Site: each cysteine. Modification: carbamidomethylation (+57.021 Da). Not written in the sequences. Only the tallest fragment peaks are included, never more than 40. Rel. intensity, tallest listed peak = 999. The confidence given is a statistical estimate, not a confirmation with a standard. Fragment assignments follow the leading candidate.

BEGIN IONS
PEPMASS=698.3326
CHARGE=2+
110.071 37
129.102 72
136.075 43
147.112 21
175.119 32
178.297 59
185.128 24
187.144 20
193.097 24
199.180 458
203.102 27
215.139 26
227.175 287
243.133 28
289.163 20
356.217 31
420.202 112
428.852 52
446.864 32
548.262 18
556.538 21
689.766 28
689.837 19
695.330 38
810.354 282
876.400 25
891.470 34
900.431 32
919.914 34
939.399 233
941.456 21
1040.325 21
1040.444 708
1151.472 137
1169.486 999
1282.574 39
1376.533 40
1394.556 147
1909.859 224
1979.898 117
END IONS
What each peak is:
| m/z | ion |
|---|---|
| 175.119 | y1+ +R |
| 289.163 | y2+ +N |
| 420.202 | y3+ +M |
| 548.262 | y4+ +Q |
| 695.330 | y5+ +F |
| 810.354 | y6+ +S(+27.99) |
| 939.399 | y7+ +E |
| 1040.444 | y8+ +T |
| 1169.486 | y9+ +E |
| 1282.574 | y10+ +L |
| 227.175 | b2+ +LL |
| 356.217 | b3+ +E |
| 1151.472 | y9-H2O+ |
| 199.180 | a2+ |
| 215.139 | int LE-CO |
| 243.133 | int LE |
Proposed sequence: LLETES(+27.99)FQMNR - 90%
Modified residues: formylation on S6; Error: +0.5 ppm; Bond coverage: 10 of 10; Observed mass: 1394.651 Da

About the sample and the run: Material from Homo sapiens was analysed. Affinity purification-mass spectrometry of Twin-Strep-tagged PD-1 expressed in Jurkat T cells to define the PD-1 interactome after contact with Raji B cells, with or without PD-L1 and the superantigen SEE. Cells were lysed before or 2 and 5 min after contact, with untagged PD-1 Jurkat cells as specificity controls, in three biological replicates. The runs here are peak lists from data-dependent runs used for spectral library building. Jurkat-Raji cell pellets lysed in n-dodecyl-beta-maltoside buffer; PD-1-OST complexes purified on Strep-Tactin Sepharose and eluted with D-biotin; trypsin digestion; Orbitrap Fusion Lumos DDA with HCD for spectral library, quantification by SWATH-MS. Proteins were cut into peptides with trypsin. Measured on Orbitrap Fusion Lumos. Fragment m/z values are singly charged equivalents where a charge could be assigned, and as recorded otherwise.